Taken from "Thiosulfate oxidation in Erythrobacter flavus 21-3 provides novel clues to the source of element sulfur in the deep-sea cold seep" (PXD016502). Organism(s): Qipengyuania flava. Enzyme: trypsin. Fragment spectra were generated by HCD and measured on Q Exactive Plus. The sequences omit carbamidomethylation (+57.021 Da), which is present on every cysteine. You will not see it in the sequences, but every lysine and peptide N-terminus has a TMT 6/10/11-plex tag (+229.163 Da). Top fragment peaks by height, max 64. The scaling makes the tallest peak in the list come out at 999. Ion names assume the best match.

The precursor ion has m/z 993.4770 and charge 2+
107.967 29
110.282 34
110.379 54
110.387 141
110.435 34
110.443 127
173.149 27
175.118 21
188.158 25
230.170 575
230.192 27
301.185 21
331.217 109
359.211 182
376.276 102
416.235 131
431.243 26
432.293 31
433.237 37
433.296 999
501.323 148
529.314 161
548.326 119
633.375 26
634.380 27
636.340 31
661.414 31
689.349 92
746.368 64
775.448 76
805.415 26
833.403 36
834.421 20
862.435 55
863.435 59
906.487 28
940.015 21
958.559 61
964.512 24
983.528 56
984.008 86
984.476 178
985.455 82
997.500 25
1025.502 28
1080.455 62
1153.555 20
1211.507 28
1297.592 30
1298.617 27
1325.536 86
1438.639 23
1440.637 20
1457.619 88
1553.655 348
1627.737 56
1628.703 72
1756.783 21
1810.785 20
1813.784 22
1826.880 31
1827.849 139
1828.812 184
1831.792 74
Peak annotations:
- 433.296: y2
- 230.170: whole tag
- 1553.655: b12
- 359.211: b1
- 984.476: precursor-H2O 2+
- 529.314: b3
- 501.323: a3
- 416.235: b2
- 548.326: y3
- 331.217: a1
- 376.276: y1
- 689.349: b4
- 1457.619: y11
- 1325.536: b10
- 775.448: y5
- 746.368: b5
- 1080.455: b8
- 1627.737: y13
- 833.403: b6
- 661.414: y4
- 1297.592: y10
- 906.487: y6
- 1211.507: b9
- 1438.639: b11
- 1153.555: y8
- 1440.637: y11-NH3
Candidate: EGICGSCSMNLN(deam)GK
Estimated probability: 0.99
Not ruled out: none in contention
Mods: deamidation on N12; Theoretical neutral mass: 1984.9422 Da; Precursor mass error: -1.4 ppm; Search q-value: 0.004